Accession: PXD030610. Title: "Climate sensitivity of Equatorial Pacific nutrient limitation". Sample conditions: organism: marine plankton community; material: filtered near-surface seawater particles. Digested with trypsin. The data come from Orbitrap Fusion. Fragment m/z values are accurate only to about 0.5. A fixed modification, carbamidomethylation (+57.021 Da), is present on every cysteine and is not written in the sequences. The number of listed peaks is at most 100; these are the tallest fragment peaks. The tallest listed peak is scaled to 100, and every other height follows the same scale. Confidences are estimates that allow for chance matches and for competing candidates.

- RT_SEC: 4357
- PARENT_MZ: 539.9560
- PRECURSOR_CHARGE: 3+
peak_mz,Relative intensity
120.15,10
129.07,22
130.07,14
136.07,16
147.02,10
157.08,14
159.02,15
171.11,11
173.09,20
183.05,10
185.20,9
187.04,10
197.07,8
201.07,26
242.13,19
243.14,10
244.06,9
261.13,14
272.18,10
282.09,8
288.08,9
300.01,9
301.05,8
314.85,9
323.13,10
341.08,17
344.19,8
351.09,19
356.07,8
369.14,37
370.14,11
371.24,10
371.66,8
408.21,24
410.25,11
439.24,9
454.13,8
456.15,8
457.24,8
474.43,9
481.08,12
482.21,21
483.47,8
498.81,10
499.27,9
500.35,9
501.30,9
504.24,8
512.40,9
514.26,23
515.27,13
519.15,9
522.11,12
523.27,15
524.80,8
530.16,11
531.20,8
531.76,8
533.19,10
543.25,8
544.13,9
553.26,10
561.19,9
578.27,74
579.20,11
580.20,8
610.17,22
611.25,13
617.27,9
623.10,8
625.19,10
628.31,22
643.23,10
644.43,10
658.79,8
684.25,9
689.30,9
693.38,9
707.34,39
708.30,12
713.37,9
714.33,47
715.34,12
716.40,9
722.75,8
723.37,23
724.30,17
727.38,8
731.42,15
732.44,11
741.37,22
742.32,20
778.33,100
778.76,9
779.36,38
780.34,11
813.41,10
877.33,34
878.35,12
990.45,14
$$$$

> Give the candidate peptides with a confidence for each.
EASVLQLVAEGLM[+15.9949]NK
Posterior probability: 0.99

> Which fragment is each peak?
| m/z | ion |
|---|---|
| 129.07 | y1-H2O |
| 147.02 | y1 |
| 173.09 | a2 |
| 183.05 | b2-H2O |
| 201.07 | b2 |
| 261.13 | y2 |
| 288.08 | b3 |
| 369.14 | b4-H2O |
| 370.14 | b4-H2O iso1 |
| 371.66 | b7 2+ |
| 408.21 | y3 |
| 439.24 | y8 2+ |
| 456.15 | b9 2+ |
| 482.21 | b5-H2O |
| 504.24 | y4-NH3 |
| 578.27 | y5 |
| 579.20 | y5 iso1 |
| 628.31 | b6 |
| 689.30 | y6-H2O |
| 707.34 | y6 |
| 708.30 | y6 iso1 |
| 741.37 | b7 |
| 778.33 | y7 |
| 877.33 | y8 |
| 878.35 | y8 iso1 |
| 990.45 | y9 |

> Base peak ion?
What appears at m/z 778.33 is y7, namely the last 7 residues (AEGLMNK), charge 1+.

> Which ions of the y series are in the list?
y1, y2, y3, y5, y6, y7, y8 and y9.

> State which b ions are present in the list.
b2, b3, b6, b7 and b9.